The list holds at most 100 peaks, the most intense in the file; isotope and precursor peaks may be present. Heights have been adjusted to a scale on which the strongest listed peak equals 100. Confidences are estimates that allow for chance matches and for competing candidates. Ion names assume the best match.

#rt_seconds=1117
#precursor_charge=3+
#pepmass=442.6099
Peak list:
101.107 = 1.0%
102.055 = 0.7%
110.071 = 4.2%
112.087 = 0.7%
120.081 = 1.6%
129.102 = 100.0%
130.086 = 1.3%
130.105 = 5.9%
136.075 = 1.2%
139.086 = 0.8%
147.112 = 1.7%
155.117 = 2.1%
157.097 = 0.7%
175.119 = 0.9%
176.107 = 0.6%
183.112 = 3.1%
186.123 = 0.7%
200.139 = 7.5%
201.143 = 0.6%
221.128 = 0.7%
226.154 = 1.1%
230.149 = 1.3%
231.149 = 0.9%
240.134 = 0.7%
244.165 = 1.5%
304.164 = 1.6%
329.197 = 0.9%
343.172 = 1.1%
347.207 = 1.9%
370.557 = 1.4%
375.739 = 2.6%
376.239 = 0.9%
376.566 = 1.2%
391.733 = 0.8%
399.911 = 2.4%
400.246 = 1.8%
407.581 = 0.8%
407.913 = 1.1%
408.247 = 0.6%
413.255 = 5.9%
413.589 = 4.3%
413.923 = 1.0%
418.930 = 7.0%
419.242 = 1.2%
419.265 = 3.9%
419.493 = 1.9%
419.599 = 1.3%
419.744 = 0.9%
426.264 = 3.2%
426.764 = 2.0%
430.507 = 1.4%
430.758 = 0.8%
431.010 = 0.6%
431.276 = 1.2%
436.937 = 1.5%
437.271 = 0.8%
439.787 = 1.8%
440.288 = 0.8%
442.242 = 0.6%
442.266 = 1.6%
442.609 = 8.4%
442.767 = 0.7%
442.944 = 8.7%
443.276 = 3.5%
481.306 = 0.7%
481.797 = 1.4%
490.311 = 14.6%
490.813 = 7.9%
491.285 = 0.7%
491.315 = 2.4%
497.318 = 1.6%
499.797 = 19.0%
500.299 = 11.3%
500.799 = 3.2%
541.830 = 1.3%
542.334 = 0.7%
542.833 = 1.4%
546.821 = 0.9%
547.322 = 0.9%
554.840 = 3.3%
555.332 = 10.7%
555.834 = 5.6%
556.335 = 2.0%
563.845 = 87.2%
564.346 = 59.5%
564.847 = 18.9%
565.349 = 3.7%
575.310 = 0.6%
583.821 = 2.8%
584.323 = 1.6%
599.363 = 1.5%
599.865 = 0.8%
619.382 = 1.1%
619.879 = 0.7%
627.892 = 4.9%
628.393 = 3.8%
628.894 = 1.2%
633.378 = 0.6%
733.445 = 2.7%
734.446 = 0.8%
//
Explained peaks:
| m/z | ion |
|---|---|
| 147.11 | y1 |
| 244.17 | y2 |
| 497.32 | y4 |
| 375.74 | y6 2+ |
| 439.79 | y7 2+ |
| 490.31 | y8 2+ |
| 563.85 | y9 2+ |
| 627.89 | y10 2+ |
| 418.93 | y10 3+ |
| 200.14 | b2 |
| 347.21 | b3 |
| 541.83 | b9 2+ |
| 129.10 | y1-H2O |
| 130.09 | y1-NH3 |
| 226.15 | y2-H2O |
| 733.45 | y6-NH3 |
| 431.28 | y7-NH3 2+ |
| 481.31 | y8-H2O 2+ |
| 481.80 | y8-NH3 2+ |
| 554.84 | y9-H2O 2+ |
| 555.33 | y9-NH3 2+ |
| 619.38 | y10-NH3 2+ |
| 183.11 | b2-NH3 |
| 329.20 | b3-H2O |
| 436.94 | parent-NH3 3+ |
| 442.61 | parent 3+ |
| 230.15 | int TK |
| 101.11 | K immonium |
| 112.09 | R-NH3 immonium |
| 120.08 | F immonium |
| 130.11 | y1-H2O iso1 |
| 201.14 | b2 iso1 |
| 376.24 | y6 2+ iso1 |
| 419.27 | y10 3+ iso1 |
| 419.60 | y10 3+ iso2 |
| 437.27 | parent-NH3 3+ iso1 |
| 440.29 | y7 2+ iso1 |
| 442.94 | parent 3+ iso1 |
| 443.28 | parent 3+ iso2 |
| 490.81 | y8 2+ iso1 |
| 491.32 | y8 2+ iso2 |
| 542.33 | b9 2+ iso1 |
| 555.83 | y9-NH3 2+ iso1 |
| 556.34 | y9-NH3 2+ iso2 |
| 564.35 | y9 2+ iso1 |
| 564.85 | y9 2+ iso2 |
| 565.35 | y9 2+ iso3 |
| 619.88 | y10-NH3 2+ iso1 |
| 628.39 | y10 2+ iso1 |
| 628.89 | y10 2+ iso2 |
| 734.45 | y6-NH3 iso1 |
Shortlist:
1. AKFTKPRPRPK, 0.99
Mods: none
Theoretical neutral mass: 1324.8092 Da
Intensity explained: 81%
Cleavages seen: 8 of 10
Source protein: Hypoxia up-regulated protein 1 (HYOU1, Q9Y4L1)
Protein's organism: Homo sapiens
Neutral mass: 1324.808 Da

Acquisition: This one is from Homo sapiens. For digestion, trypsin was used. Fragmented using HCD.